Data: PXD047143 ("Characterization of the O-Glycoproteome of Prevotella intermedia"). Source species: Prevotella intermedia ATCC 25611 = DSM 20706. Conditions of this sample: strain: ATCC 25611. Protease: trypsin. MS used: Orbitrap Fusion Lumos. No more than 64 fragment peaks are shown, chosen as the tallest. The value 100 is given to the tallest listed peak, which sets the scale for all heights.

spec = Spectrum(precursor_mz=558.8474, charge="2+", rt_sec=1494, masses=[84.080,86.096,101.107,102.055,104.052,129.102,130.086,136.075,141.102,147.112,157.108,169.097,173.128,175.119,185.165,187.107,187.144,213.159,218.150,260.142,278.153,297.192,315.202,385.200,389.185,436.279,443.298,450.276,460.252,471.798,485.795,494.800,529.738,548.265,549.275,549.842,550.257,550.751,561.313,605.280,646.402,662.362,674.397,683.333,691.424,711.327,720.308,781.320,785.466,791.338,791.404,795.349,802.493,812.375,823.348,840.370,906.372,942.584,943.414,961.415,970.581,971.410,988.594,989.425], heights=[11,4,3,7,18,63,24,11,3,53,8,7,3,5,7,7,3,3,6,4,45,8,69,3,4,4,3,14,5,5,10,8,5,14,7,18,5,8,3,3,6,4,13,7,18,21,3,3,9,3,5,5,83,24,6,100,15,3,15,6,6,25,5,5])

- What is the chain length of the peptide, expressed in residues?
  A total of 10 residues.

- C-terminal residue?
  K (lysine).

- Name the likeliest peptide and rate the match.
  RLFSGLKPAK (0.99)

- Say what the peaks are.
  y1 at 147.112, y2 at 218.150, y3 at 315.202, y4 at 443.298, b5 at 561.313, b6 at 674.397, b7 at 802.493, b8(2+) at 450.276, b9 at 970.581, b9(2+) at 485.795, y1-H2O at 129.102, y1-NH3 at 130.086, y3-H2O at 297.192, y9-H2O at 942.584, b7-NH3 at 785.466, a6 at 646.402, prec-H2O(2+) at 549.842, Imm-K-NH3 at 84.080, Imm-L/I at 86.096, Imm-K at 101.107
Probable second peptide in the scan: RPMYYEMK, 2+, precursor 559.26. Ions: y2 at 278.153, b3 at 385.200, b4 at 548.265, b5 at 711.327, b6 at 840.370, y7 at 961.415, b7 at 971.410